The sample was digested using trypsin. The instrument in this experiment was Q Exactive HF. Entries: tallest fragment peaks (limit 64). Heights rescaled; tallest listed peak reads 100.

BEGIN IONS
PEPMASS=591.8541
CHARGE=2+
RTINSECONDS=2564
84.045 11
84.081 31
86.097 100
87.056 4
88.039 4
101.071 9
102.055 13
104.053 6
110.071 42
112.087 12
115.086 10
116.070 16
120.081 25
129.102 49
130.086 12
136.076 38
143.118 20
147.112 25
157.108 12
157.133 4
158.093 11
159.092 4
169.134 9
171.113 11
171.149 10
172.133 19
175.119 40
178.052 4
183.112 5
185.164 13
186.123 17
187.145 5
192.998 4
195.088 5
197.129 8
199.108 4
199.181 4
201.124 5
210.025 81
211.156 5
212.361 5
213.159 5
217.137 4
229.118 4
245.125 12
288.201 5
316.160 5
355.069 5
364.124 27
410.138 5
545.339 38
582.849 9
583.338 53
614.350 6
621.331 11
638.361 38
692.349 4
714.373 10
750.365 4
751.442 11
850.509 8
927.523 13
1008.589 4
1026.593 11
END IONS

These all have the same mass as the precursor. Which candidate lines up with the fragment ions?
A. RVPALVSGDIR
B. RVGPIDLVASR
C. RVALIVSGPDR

Option B, RVGPIDLVASR. Matched b and y ions: 5 for A, 8 for B and 4 for C.

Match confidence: 99%
Explained peaks: 175.119 is y1 +R, 545.339 is y5, 927.523 is y9, 1026.593 is y10 +V, 638.361 is b6, 751.442 is b7 +L, 850.509 is b8 +V, 1008.589 is b10 +AS, 157.108 is y1-18, 158.093 is y1-17, 245.125 is y2-17, 316.160 is y3-17, 621.331 is b6-17, 582.849 is precursor-18^2, 583.338 is precursor-17^2, 86.097 is L/I immonium, 88.039 is D immonium, 112.087 is R-17 immonium